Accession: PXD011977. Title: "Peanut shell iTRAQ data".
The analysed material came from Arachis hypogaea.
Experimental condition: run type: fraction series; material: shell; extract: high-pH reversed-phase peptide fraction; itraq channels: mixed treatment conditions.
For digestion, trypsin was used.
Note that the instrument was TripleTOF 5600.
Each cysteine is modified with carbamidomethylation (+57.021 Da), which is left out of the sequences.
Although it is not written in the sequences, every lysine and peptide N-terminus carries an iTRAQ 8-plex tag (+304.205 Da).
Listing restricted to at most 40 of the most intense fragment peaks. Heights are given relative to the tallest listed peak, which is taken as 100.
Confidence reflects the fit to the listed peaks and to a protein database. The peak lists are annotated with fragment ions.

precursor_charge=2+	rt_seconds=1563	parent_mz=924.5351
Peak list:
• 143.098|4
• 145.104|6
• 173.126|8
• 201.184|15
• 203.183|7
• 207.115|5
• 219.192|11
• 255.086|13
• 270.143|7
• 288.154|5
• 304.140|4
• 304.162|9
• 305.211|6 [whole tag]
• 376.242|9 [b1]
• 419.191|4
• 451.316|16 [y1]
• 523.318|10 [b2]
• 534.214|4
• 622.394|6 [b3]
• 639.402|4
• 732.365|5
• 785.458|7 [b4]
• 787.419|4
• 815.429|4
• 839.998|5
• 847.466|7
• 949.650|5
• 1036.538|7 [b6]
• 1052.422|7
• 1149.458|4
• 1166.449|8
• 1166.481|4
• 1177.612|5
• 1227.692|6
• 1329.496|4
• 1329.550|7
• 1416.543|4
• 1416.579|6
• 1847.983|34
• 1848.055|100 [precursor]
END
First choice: AFVYHNFLTK (prob. 90%)
Formula: C75[13C]14H134N20[15N]2O20
Calculated monoisotopic mass: 1847.0555 Da
Precursor mass error: +0.1 ppm
Bonds covered: 6 of 9
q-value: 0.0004
Protein match: procollagen-proline 4-dioxygenase (Ahy_Scaffold1g107160, A0A444WUM2)
Location: 88-97
Taxon: Arachis hypogaea
Observed mass: 1847.056 Da
Order not fixed by the main ion series: H5-N6, F7-T9